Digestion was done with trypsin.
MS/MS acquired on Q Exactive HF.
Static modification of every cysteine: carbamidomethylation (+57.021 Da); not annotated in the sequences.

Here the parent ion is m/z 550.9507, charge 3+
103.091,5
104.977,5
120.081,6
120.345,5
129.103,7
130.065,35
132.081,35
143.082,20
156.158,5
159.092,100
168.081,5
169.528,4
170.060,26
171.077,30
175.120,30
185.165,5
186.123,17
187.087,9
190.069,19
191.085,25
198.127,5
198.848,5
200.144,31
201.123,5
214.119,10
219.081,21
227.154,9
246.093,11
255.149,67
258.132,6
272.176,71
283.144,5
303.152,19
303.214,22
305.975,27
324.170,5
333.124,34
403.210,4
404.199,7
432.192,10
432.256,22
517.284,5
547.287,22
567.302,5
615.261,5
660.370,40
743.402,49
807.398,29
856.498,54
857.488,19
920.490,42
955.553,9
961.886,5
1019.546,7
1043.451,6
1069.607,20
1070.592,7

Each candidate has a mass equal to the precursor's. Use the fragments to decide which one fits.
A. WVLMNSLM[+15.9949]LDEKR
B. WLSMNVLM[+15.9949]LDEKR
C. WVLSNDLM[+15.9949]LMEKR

B, peptide WLSMNVLM[+15.9949]LDEKR.

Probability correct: 0.99
Annotated peaks:
175.120: y1
303.214: y2
432.256: y3
547.287: y4
660.370: y5
807.398: y6
404.199: y6^2
920.490: y7
1019.546: y8
567.302: y9^2
743.402: y6-64
955.553: y8-64
615.261: b5-17
272.176: a2
333.124: int. SMN
432.192: int. SMNV
159.092: W immonium